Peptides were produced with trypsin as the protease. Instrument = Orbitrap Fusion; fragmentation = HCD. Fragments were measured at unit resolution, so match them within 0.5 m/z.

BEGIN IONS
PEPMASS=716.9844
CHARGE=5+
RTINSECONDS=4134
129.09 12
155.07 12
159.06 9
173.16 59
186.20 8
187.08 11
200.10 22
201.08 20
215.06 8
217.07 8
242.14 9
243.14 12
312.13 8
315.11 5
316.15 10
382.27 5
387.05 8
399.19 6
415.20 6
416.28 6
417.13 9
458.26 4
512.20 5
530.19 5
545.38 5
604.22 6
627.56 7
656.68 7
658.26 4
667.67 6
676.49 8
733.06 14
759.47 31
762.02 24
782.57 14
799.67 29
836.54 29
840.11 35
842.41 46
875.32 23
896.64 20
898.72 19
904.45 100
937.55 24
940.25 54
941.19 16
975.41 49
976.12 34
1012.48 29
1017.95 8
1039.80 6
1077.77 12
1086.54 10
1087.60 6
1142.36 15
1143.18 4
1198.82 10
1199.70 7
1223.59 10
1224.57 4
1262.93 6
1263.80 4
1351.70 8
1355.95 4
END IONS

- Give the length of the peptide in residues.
  Number of residues: 31.

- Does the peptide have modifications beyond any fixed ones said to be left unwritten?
  No modification to report.

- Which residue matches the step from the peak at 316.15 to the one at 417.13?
  The two peaks differ by 100.98; this matches threonine (T), residue mass 101.05.

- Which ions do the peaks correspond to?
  {"y4": 545.38, "y9": 1086.54, "y18++": 1077.77, "y19++ +E": 1142.36, "y19+++": 762.02, "y20++ +L": 1198.82, "y21++ +Q": 1262.93, "y21+++": 842.41, "y22+++ +V": 875.32, "y23++ +S": 1355.95, "y23+++": 904.45, "y26+++ +QNV": 1017.95, "b3 +SLD": 316.15, "b4 +T": 417.13, "b5 +L": 530.19, "y1-H2O": 129.09, "b5-H2O": 512.20, "a2": 173.16, "b15++ or y20+++": 799.67, "y24+++ or b25+++": 937.55, "y25+++ or b26+++": 975.41, "y8-NH3 or y26-NH3+++": 1012.48, "y9 isotope": 1087.60}

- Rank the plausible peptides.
  SLDTLQNVSVQLEGLERDKQQLGQENLELRK
Reliability: 0.99

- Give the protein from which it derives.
  Protein Daple (Ccdc88c, Q6VGS5), residues 678 to 708.

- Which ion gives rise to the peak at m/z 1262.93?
  The ion y21++ accounts for m/z 1262.93: the last 21 residues (QLEGLERDKQQLGQENLELRK), charge 2+.

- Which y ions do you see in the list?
  y4, y9, y18, y19, y20, y21, y22, y23 and y26.

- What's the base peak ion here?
  mz=904.45; ion=y23+++; description=the last 23 residues (SVQLEGLERDKQQLGQENLELRK), charge 3+